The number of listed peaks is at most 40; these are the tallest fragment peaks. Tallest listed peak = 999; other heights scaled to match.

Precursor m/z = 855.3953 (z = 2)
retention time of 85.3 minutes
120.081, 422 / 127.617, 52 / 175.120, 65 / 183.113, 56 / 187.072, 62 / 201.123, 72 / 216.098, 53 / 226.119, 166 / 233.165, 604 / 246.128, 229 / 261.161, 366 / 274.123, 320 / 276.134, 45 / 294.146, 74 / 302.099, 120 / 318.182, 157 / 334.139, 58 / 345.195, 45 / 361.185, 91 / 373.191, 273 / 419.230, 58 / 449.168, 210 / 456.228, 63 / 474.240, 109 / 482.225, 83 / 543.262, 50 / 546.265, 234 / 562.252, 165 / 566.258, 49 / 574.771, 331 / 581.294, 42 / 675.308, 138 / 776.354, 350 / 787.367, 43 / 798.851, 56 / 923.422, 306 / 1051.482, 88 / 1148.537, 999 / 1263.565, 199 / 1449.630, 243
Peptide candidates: {"LFGEDPQFTEGQGER": "99%"}
Modified residues: none; Chemical formula: C74H108N20O27; Mass error: +4.0 ppm; Intensity explained: 83%; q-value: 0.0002; Precursor neutral mass: 1708.776 Da
Peak assignments: 120.081 -> immonium F, 175.120 -> y1, 187.072 -> int GE, 226.119 -> int PQ, 233.165 -> a2, 261.161 -> b2, 276.134 -> int QF, 302.099 -> int GED, 318.182 -> b3, 334.139 -> int FGE, 361.185 -> y3, 373.191 -> int PQF, 449.168 -> int FGED, 474.240 -> int PQFT, 546.265 -> y5, 562.252 -> b5, 566.258 -> y10-NH3(2+), 574.771 -> y10(2+), 675.308 -> y6, 776.354 -> y7, 787.367 -> b7, 798.851 -> y14(2+), 923.422 -> y8, 1051.482 -> y9, 1148.537 -> y10, 1263.565 -> y11, 1449.630 -> y13

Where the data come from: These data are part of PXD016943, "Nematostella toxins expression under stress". Species: Nematostella vectensis. Sample conditions: material: whole polyps (3 females pooled); strain: North Carolina population; treatment: control (20 °C, normal conditions). Digestion: trypsin. Run on Q Exactive, fragmented with HCD.